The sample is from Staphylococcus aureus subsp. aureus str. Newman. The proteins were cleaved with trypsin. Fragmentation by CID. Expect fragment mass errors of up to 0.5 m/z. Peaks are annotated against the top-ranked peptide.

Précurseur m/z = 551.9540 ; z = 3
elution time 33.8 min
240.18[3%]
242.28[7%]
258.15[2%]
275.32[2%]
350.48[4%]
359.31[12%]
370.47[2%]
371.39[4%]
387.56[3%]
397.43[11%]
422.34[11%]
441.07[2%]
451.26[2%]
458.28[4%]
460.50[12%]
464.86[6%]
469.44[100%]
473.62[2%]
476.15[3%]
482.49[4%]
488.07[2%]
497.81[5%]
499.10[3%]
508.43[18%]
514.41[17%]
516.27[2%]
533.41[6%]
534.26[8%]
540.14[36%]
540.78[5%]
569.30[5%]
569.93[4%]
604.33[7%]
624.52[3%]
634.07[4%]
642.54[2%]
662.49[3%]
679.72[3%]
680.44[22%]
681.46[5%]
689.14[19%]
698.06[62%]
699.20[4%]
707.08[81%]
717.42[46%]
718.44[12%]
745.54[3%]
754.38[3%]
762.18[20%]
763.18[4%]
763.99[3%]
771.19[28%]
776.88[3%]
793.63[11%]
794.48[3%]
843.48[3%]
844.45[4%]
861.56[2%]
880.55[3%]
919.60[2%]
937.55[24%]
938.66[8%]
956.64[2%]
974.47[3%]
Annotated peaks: 275.32 -> y2+ +KK, 422.34 -> y3+ +F, 680.44 -> y5+ +EE, 793.63 -> y6+ +L, 397.43 -> y6++, 880.55 -> y7+ +S, 937.55 -> y8+ +G, 469.44 -> y8++, 642.54 -> y10++ +QW(+31.99), 707.08 -> y11++ +E, 771.19 -> y12++ +K, 514.41 -> y12+++, 242.28 -> b2+ +IK, 371.39 -> b3+ +E, 717.42 -> b5+ +QW(+31.99), 359.31 -> b5++, 861.56 -> b7+ +GS, 974.47 -> b8+ +L, 533.41 -> y4-H2O+, 919.60 -> y8-H2O+, 460.50 -> y8-H2O++, 698.06 -> y11-H2O++, 762.18 -> y12-H2O++, 843.48 -> b7-H2O+, 681.46 -> y5+ M+1, 718.44 -> b5+ M+1, 794.48 -> y6+ M+1, 938.66 -> y8+ M+1
Top candidate: IKEQW(+31.99)GSLEEFKK
Match confidence: high
Other candidates: -
Elemental formula: C75H116N18O24 | Calculated monoisotopic mass: 1652.8410 Da | Explained intensity: 73% | Cleavages seen: 9 of 12 | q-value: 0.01 | Protein match: Superoxide dismutase [Mn/Fe] 1 (sodA, P0A0J1) | Location: 102-114 | Residues the ladder does not order: Q4-W5